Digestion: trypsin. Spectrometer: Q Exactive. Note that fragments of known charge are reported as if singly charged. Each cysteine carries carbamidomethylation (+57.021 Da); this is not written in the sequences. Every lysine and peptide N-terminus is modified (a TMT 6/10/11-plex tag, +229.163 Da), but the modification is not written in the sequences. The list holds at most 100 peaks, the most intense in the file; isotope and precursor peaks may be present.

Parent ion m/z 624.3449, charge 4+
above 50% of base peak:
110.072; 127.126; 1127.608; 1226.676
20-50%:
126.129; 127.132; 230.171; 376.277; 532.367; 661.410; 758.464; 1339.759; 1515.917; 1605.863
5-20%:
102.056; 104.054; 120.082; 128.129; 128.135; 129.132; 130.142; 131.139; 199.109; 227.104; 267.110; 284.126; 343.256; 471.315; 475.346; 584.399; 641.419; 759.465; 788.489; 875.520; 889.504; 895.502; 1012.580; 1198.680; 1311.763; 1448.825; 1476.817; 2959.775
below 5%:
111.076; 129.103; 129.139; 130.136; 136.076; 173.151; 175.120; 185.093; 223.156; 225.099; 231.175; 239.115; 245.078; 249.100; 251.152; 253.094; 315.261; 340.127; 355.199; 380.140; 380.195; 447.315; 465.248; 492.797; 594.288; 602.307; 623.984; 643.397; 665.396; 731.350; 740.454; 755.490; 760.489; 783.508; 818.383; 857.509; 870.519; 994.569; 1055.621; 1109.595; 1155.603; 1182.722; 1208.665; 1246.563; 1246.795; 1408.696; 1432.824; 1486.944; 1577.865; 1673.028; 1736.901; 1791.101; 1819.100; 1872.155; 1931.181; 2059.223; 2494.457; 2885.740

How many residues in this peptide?
18 amino acid residues.

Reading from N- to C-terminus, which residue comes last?
K (lysine).

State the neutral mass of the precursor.
Mass (neutral) 2493.350 Da, computed as (m/z − 1.00728) × 4.

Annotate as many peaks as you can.
* 376.277 = y(1) +K
* 475.346 = y(2) +V
* 532.367 = y(3) +G
* 661.410 = y(4) +E
* 758.464 = y(5) +P
* 889.504 = y(6) +M
* 1155.603 = y(8) +HE
* 343.256 = b(1) +L
* 471.315 = b(2) +Q
* 584.399 = b(3) +L
* 641.419 = b(4) +G
* 788.489 = b(5) +F
* 875.520 = b(6) +S
* 1012.580 = b(7) +H
* 1127.608 = b(8) +D
* 1226.676 = b(9) +V
* 1339.759 = b(10) +I
* 1476.817 = b(11) +H
* 1605.863 = b(12) +E
* 1736.901 = b(13) +M
* 643.397 = y(4)-H2O
* 740.454 = y(5)-H2O
* 857.509 = b(6)-H2O
* 994.569 = b(7)-H2O
* 1109.595 = b(8)-H2O
* 1208.665 = b(9)-H2O
* 315.261 = a(1)
* 760.489 = a(5)
* 1198.680 = a(9)
* 1311.763 = a(10)
* 1448.825 = a(11)
* 1577.865 = a(12)
* 199.109 = int. PE-CO
* 223.156 = int. IH-CO
* 225.099 = int. SH
* 227.104 = int. PE
* 239.115 = int. HE-CO
* 249.100 = int. HE-H2O
* 251.152 = int. IH
* 253.094 = int. HD
* 267.110 = int. HE
* 284.126 = int. PEG
* 340.127 = int. SHD
* 380.195 = int. IHE
* 465.248 = int. HDVI
* 102.056 = immonium E
* 104.054 = immonium M
* 110.072 = immonium H
* 120.082 = immonium F
* 230.171 = intact tag
* 126.129 = reporter
* 127.126 = reporter
* 127.132 = reporter
* 128.129 = reporter
* 128.135 = reporter
* 129.132 = reporter
* 129.139 = reporter
* 130.136 = reporter
* 130.142 = reporter
* 131.139 = reporter
* 111.076 = immonium H M+1
* 231.175 = intact tag M+1
* 759.465 = y(5) M+1

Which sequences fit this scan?
LQLGFSHDVIHEMPEGVK (99%)

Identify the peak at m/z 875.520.
That peak, m/z 875.520, is b(6): the first 6 residues (LQLGFS), charge 1+.

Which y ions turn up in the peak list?
y1, y2, y3, y4, y5, y6 and y8.

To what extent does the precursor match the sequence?
+2.0 ppm, based on a calculated m/z of 624.3437.